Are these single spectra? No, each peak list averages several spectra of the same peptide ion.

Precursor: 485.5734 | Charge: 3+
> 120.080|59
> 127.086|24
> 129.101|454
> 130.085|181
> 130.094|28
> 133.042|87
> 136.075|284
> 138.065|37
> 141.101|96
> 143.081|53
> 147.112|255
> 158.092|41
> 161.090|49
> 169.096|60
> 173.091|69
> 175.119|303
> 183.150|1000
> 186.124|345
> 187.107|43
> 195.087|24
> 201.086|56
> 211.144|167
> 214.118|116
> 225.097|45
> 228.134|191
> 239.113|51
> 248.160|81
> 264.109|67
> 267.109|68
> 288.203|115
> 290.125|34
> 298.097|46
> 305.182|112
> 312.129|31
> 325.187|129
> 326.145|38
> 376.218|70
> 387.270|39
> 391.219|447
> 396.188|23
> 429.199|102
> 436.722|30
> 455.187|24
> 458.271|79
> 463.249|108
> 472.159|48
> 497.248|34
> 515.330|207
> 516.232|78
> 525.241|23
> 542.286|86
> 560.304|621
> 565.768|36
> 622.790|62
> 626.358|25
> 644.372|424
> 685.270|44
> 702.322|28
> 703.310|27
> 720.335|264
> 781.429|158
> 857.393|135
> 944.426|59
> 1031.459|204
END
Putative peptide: PINVSSHC(cam)PSAGTK, near certain, 99%
PTMs: carbamidomethylation on C8
Calculated monoisotopic mass: 1453.6984 Da
Explained intensity: 62%
Taxon: Homo sapiens
What each peak is: 147.112 = y1 +K; 248.160 = y2 +T; 305.182 = y3 +G; 376.218 = y4 +A; 463.249 = y5 +S; 560.304 = y6 +P; 720.335 = y7 +C(cam); 857.393 = y8 +H; 429.199 = y8++; 944.426 = y9 +S; 1031.459 = y10 +S; 516.232 = y10++; 565.768 = y11++ +V; 622.790 = y12++ +N; 211.144 = b2 +PI; 325.187 = b3 +N; 129.101 = y1-H2O; 130.085 = y1-NH3; 702.322 = y7-H2O; 703.310 = y7-NH3; 183.150 = a2; 169.096 = int VS-H2O; 186.124 = int NV-CO; 187.107 = int VS; 214.118 = int NV; 225.097 = int SH; 228.134 = int IN; 298.097 = int HC(cam); 312.129 = int SSH; 472.159 = int SSHC(cam); 133.042 = imm C(cam)

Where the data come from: Derived from Homo sapiens. Which fragmentation method? HCD.